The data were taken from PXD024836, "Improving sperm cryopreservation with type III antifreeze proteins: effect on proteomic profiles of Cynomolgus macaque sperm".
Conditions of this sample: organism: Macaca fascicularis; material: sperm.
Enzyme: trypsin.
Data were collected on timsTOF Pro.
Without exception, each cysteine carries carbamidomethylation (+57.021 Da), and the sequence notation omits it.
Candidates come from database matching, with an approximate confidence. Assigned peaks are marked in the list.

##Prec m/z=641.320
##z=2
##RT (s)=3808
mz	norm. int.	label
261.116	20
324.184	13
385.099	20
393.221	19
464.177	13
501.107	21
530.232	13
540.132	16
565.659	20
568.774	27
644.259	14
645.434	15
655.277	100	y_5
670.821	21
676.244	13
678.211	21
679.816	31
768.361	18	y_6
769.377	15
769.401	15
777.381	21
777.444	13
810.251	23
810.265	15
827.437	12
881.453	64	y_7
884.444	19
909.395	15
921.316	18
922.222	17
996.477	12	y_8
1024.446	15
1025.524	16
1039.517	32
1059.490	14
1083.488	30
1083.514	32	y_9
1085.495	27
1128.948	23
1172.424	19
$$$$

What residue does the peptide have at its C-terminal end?
That is arginine (R).

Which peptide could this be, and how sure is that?
VVSDLIDSFMR
Confidence: 0.99
Other possibilities: none

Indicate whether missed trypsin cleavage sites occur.
There are none.